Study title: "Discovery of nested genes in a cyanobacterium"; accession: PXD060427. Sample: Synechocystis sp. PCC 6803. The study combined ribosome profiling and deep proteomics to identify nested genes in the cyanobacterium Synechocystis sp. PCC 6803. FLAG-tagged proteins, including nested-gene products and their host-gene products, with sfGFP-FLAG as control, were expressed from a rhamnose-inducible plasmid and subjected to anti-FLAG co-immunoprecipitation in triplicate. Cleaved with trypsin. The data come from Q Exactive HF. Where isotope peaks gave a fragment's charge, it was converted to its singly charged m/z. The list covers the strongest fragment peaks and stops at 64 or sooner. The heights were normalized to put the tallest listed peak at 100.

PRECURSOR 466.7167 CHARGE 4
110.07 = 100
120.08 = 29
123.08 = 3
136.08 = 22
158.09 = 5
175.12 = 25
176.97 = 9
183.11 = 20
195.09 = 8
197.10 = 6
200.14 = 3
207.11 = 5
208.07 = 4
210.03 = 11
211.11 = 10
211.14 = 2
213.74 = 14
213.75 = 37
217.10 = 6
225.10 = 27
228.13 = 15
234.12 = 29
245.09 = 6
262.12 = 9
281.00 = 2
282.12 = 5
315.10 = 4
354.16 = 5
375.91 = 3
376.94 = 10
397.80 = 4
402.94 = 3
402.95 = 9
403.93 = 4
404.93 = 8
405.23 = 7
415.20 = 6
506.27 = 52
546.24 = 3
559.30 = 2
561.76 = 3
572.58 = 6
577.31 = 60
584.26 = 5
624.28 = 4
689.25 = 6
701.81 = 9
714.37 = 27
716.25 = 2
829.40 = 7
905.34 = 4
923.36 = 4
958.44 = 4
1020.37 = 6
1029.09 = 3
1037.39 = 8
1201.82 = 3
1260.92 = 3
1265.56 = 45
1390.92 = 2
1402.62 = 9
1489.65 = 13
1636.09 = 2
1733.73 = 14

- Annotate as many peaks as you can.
  y(1) at 175.12 | y(3) at 405.23 | y(4) at 506.27 | y(5) at 577.31 | y(6) at 714.37 | y(7) at 829.40 | y(7)(2+) at 415.20 | y(8) at 958.44 | y(11) at 1265.56 | y(12) at 1402.62 | y(12)(2+) at 701.81 | y(13) at 1489.65 | y(14)(3+) at 546.24 | y(15)(3+) at 584.26 | b(2) at 228.13 | y(1)-NH3 at 158.09 | y(5)-H2O at 559.30 | y(11)-H2O(2+) at 624.28 | y(15)-NH3 at 1733.73 | b(2)-NH3 at 211.11 | a(2) at 200.14 | int(HG) at 195.09 | int(SH-CO) at 197.10 | int(SH) at 225.10 | int(NF-CO) at 234.12 | int(NF) at 262.12 | int(SHG) at 282.12 | H immonium at 110.07 | F immonium at 120.08 | Y immonium at 136.08

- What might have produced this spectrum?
  1) LNFSHGSYEDHATMVR: 99%

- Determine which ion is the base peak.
  The ion H immonium gives the peak at m/z 110.07; it corresponds to the immonium ion of histidine.

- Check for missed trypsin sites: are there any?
  Zero.

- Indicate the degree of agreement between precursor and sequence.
  Computed m/z 466.7165, giving +0.4 ppm error.

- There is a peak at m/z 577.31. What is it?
  Ion: y(5). m/z: 577.31. Corresponds to the last 5 residues (ATMVR), charge 1+.